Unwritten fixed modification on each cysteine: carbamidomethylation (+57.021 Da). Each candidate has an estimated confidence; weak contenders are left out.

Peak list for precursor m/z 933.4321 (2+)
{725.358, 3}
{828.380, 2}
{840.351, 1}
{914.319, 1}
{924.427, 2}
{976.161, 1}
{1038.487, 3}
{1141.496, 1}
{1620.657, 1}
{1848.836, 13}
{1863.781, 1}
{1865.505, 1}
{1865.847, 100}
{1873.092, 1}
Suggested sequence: QEIAEEQPSEPHQESK
Chance of being right: 60%
Not ruled out: anything else (confidence 40%)
Measured neutral mass: 1864.850 Da
Peak identities:
{725.358, 3} <y6>
{828.380, 2} <b7>
{840.351, 1} <unassigned>
{914.319, 1} <unassigned>
{924.427, 2} <p-H2O²⁺>
{976.161, 1} <unassigned>
{1038.487, 3} <y9>
{1141.496, 1} <b10>
{1620.657, 1} <unassigned>
{1848.836, 13} <unassigned>
{1863.781, 1} <unassigned>
{1865.505, 1} <unassigned>
{1865.847, 100} <p>
{1873.092, 1} <unassigned>

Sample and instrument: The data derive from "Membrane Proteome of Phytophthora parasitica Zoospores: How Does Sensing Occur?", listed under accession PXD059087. The sample was taken from Phytophthora nicotianae. Sample conditions: material: zoospore cell body membrane fraction; time: zoospore stage; medium: V8 liquid medium, then 2% water agar for 7 days, zoospores released in water; extract: membrane-enriched (Mem-PER), SDS-PAGE gel band in-gel tryptic digest. Peptides were produced with trypsin as the protease. Instrument of acquisition: timsTOF Pro.